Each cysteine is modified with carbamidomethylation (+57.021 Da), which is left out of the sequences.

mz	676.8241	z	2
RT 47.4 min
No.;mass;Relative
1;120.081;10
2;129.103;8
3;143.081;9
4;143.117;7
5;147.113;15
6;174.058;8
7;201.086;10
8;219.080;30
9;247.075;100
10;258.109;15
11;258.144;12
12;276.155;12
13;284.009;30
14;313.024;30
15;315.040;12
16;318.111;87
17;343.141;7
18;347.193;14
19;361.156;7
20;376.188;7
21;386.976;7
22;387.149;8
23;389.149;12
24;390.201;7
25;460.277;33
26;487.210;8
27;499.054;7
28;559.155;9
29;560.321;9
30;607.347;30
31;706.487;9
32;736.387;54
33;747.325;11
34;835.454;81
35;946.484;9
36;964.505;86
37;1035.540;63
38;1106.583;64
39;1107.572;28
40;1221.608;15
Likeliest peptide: MDAAEVEFLAEK
Reliability: 99%
Precursor error: +0.5 ppm
Backbone bonds with an ion: 11 of 11
Source protein: DNA replication complex GINS protein PSF2 (GINS2, Q9Y248)
Taxon: Homo sapiens
Order not shown by the fragments: none
Labelled peaks: [(120.081, "F immonium"), (129.103, "y_1-H2O"), (143.081, "internal-AA"), (147.113, "y_1"), (201.086, "internal-AE"), (219.080, "a_2"), (247.075, "b_2"), (258.109, "internal-DAA"), (258.144, "y_2-H2O"), (276.155, "y_2"), (318.111, "b_3"), (347.193, "y_3"), (361.156, "a_4"), (376.188, "internal-VEF"), (387.149, "internal-DAAE"), (389.149, "b_4"), (390.201, "internal-EFL"), (460.277, "y_4"), (607.347, "y_5"), (736.387, "y_6"), (835.454, "y_7"), (946.484, "y_8-H2O"), (964.505, "y_8"), (1035.540, "y_9"), (1106.583, "y_10"), (1221.608, "y_11")]

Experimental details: Sample: Homo sapiens. Cleavage enzyme: trypsin. Ions fragmented via HCD.